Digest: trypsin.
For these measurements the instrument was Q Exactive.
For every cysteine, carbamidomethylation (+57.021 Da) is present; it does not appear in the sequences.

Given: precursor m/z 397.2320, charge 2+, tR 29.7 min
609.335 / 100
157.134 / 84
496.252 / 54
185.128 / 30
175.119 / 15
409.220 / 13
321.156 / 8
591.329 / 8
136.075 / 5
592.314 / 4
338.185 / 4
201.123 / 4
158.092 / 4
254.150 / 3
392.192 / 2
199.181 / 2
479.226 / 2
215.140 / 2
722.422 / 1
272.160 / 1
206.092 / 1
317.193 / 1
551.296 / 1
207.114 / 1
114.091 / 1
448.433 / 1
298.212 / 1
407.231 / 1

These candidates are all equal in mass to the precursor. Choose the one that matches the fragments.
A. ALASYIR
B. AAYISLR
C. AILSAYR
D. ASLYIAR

C
Matches (b and y ions) = 4 for A, 2 for B, 8 for C and 3 for D.

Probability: 99%
Peak annotations:
609.335: y5+
157.134: a2+
496.252: y4+
185.128: b2+
175.119: y1+
409.220: y3+
321.156: y2-NH3+
591.329: y5-H2O+
136.075: imm(Y)
592.314: y5-NH3+
338.185: y2+
201.123: LS internal
158.092: y1-NH3+
254.150: LSA-H2O internal
392.192: y3-NH3+
479.226: y4-NH3+
722.422: y6+
272.160: LSA internal
298.212: b3+